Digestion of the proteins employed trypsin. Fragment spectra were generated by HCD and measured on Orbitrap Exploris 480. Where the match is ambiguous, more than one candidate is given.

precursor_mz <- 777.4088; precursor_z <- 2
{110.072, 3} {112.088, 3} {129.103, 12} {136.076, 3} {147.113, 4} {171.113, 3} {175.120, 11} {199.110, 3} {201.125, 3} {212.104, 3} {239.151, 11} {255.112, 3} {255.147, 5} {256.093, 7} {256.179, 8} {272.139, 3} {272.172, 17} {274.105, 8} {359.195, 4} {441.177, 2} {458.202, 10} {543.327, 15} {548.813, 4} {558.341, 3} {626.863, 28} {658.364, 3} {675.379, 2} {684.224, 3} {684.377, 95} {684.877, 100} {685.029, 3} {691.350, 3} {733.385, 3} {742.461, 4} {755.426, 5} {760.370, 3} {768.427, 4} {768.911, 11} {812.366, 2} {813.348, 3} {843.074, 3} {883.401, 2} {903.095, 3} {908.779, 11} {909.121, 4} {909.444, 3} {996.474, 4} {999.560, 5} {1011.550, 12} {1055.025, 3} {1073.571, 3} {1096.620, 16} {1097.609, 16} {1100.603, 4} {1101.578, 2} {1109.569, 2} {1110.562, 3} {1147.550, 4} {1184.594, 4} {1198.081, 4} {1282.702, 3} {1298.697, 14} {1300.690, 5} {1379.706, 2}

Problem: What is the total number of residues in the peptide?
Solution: 16 residues in total.

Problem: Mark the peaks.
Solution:
y14 2+ iso1 684.877
y14 2+ 684.377
y13 2+ 626.863
y12 1096.620
y1 175.120
b4 458.202
a3 274.105
y11 999.560
y12 2+ 548.813
y8 742.461
b10 996.474
imm(R-NH3) 112.088
y15-NH3 2+ 733.385
y6 558.341
y14-H2O 2+ 675.379
b15 1379.706
b9 883.401
b4-NH3 441.177
b8 812.366
b11 1109.569

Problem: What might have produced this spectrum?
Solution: ADDRPGAEAILAGAAR
Match probability: 99%
Another precursor seems to contribute: VRPTTVLEDATVPR (2+, m/z 777.44): b2 256.179, y2 272.172, y5 543.327, b9 1011.550, y10 1100.603, b12 1282.702, y12 1298.697